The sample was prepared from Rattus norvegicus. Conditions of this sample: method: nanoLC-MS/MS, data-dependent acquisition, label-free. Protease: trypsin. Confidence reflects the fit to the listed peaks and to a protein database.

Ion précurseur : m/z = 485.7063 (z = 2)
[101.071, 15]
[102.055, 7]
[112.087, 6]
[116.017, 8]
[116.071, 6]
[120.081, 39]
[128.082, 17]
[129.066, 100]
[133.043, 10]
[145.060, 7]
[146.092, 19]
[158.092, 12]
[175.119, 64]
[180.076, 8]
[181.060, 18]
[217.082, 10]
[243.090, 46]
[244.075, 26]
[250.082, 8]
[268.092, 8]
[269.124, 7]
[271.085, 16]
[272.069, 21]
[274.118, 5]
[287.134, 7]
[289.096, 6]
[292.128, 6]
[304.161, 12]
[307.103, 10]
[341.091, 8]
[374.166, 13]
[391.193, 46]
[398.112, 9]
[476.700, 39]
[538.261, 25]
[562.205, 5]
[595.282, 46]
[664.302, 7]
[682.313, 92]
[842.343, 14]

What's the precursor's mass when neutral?
969.398 Da. Working: subtract the proton mass 1.00728 from the m/z, then multiply by 2.

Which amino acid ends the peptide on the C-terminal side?
R, that is, arginine.

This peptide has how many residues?
Its length is 8 residues.

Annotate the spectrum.
* 175.119 = y1
* 304.161 = y2
* 391.193 = y3
* 538.261 = y4
* 595.282 = y5
* 682.313 = y6
* 842.343 = y7
* 289.096 = b2
* 158.092 = y1-NH3
* 287.134 = y2-NH3
* 374.166 = y3-NH3
* 664.302 = y6-H2O
* 271.085 = b2-H2O
* 272.069 = b2-NH3
* 562.205 = b5-H2O
* 101.071 = a1
* 476.700 = p-H2O++
* 145.060 = int(SG)
* 217.082 = int(SE)
* 274.118 = int(SGF-H2O)
* 292.128 = int(SGF)
* 102.055 = immonium E
* 112.087 = immonium R-NH3
* 120.081 = immonium F
* 133.043 = immonium C(cam)

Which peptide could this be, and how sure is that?
QC(cam)SGFSER
How sure: very strong

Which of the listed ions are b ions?
b2.